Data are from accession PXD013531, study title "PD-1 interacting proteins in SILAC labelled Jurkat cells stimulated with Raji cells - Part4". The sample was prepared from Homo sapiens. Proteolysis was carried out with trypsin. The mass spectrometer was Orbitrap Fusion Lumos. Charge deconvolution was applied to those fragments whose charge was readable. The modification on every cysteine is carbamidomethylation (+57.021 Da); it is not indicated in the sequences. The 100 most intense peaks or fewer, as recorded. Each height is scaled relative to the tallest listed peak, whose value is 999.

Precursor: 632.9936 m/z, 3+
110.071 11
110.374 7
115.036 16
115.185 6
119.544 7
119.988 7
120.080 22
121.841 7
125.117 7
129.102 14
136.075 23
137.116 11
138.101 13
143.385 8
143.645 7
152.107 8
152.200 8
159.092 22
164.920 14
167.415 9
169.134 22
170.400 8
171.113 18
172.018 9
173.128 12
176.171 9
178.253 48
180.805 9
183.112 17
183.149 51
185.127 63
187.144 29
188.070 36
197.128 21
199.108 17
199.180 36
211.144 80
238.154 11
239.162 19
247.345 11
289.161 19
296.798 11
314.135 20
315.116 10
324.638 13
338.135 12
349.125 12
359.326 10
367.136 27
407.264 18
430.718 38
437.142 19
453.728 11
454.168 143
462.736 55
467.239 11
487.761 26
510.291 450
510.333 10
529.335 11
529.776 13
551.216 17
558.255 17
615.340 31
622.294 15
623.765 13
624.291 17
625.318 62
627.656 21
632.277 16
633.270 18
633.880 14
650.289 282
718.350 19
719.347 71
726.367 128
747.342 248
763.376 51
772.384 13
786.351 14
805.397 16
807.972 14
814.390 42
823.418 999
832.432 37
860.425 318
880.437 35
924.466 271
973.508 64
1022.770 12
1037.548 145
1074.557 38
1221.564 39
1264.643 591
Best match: DNHSPVPIITPTDPIDR(+10)
Reliability: 99%
Calculated mass: 1895.9617 Da
Share of listed intensity explained: 71%
Backbone bonds with an ion: 12 of 16
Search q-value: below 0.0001
Identified fragments: 110.071 is imm H | 169.134 is PV-CO internal | 171.113 is TP-CO internal | 183.149 is PI-CO internal | 185.127 is y1 | 197.128 is PV internal | 199.108 is TP internal | 211.144 is PI internal | 314.135 is PTD internal | 349.125 is b3-H2O | 367.136 is b3 | 407.264 is PVPI internal | 430.718 is b8 2+ | 437.142 is b4-NH3 | 453.728 is y8-H2O 2+ | 454.168 is b4 | 462.736 is y8 2+ | 510.291 is y4 | 551.216 is b5 | 615.340 is y11-H2O 2+ | 622.294 is a6 | 625.318 is y5 | 650.289 is b6 | 719.347 is a7 | 726.367 is y6 | 747.342 is b7 | 823.418 is y7 | 832.432 is a8 | 860.425 is b8 | 924.466 is y8 | 973.508 is b9 | 1037.548 is y9 | 1074.557 is b10